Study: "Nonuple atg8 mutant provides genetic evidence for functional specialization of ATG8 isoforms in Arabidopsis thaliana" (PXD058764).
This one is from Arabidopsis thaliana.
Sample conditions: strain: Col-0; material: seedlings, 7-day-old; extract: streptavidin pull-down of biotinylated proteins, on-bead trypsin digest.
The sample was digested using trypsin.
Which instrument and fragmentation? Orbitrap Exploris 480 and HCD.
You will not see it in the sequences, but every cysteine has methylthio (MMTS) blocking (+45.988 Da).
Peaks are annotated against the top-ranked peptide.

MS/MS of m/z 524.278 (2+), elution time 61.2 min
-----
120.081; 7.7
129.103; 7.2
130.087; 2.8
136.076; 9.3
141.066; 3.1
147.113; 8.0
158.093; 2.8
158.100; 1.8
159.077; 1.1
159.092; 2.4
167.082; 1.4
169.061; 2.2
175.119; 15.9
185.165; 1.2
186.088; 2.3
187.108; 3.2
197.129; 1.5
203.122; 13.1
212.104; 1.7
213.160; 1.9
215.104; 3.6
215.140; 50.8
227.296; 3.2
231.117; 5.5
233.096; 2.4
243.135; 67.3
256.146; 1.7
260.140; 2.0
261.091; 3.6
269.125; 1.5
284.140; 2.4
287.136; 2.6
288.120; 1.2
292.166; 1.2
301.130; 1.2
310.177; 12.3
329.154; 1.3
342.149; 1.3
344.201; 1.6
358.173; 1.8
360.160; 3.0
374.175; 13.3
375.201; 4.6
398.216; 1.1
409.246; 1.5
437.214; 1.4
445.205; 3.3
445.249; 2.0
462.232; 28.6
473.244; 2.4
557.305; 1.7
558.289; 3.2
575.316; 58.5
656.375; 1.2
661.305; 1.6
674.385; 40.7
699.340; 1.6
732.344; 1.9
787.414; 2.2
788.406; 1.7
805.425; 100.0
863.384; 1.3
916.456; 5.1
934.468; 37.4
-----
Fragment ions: y1 +R = 175.12; y3 +AE = 375.20; y4 +S = 462.23; y5 +L = 575.32; y6 +V = 674.39; y7 +M = 805.43; y8 +E = 934.47; b2 +IE = 243.14; b3 +M = 374.18; b4 +V = 473.24; y1-NH3 = 158.09; y2-NH3 = 287.14; y3-NH3 = 358.17; y4-NH3 = 445.21; y5-H2O = 557.31; y5-NH3 = 558.29; y6-H2O = 656.38; y7-H2O = 787.41; y7-NH3 = 788.41; y8-H2O = 916.46; a2 = 215.14; a4 = 445.25; internal-SA-H2O = 141.07; internal-SA = 159.08; internal-VL-CO = 185.17; internal-MV-CO = 203.12; internal-VL = 213.16; internal-MV = 231.12; internal-EM-CO = 233.10; internal-EM = 261.09; internal-SAE = 288.12; internal-EMV-H2O = 342.15; internal-MVL = 344.20; internal-EMV = 360.16
Peptide matches: {"IEMVLSAER": "99%"}
Molecular formula: C44H78N12O15S; Theoretical neutral mass: 1046.5430 Da; Backbone bonds with an ion: 7 of 8; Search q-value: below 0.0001; Protein: Probable disease resistance protein At5g45510 (At5g45510, Q8VZC7); Species: Arabidopsis thaliana; Residues the ladder does not order: A7-E8